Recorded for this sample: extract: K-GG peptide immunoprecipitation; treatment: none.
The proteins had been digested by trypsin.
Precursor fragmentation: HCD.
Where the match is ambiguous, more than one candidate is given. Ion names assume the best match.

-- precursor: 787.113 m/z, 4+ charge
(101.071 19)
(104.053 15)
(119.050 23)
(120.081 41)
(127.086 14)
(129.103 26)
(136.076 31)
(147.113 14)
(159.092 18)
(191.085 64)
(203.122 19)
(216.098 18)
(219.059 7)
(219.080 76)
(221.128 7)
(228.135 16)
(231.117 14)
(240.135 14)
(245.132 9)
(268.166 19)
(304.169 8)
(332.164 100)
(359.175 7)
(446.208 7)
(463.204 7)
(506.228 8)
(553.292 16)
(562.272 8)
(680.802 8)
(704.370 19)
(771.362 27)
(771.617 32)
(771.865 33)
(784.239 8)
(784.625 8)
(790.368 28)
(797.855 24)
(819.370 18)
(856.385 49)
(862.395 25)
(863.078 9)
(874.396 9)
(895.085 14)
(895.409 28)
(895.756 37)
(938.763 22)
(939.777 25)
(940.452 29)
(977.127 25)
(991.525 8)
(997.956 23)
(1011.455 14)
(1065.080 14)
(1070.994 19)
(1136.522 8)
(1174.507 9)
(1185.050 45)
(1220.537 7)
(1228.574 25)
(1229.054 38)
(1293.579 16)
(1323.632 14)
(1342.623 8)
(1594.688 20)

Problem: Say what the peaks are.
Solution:
y(1) +K 147.113
y(6) 874.396
y(7) +H 1011.455
y(7)^2+ 506.228
y(8) +Y 1174.507
y(9)^2+ +W 680.802
y(11) +PH 1594.688
y(11)^2+ 797.855
y(16)^2+ 1070.994
y(18)^2+ +PM 1185.050
y(18)^3+ 790.368
y(19)^2+ +S 1228.574
y(19)^3+ 819.370
y(21)^3+ +VQ 895.085
y(22)^3+ +M 938.763
b(2) +M(ox)A 219.080
b(3) +I 332.164
b(4) +M 463.204
b(5) +V 562.272
b(19)^2+ 1136.522
y(1)-H2O 129.103
y(6)-H2O 856.385
b(3)-CH4SO 268.166
a(2) 191.085
a(3) 304.169
internal MV-CO 203.122
internal QS 216.098
internal VQ 228.135
internal MV 231.117
internal IM 245.132
internal MVQ 359.175
internal MVQS 446.208
immonium Q 101.071
immonium M 104.053
immonium F 120.081
immonium Y 136.076
immonium W 159.092

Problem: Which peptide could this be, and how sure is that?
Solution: {"M(ox)AIMVQSPMFDGKVPHWYHFSC(cam)FWK": "secure, 99%"}

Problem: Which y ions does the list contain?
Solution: y1, y6, y7, y8, y9, y11, y16, y18, y19, y21 and y22.

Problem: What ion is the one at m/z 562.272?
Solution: That's b(5) at m/z 562.272, in other words the first 5 residues (MAIMV), charge 1+.

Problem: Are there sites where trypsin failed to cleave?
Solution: After K13; 1 in total.

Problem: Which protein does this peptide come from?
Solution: Poly [ADP-ribose] polymerase 1 (PARP1, P09874), residues 35 to 59.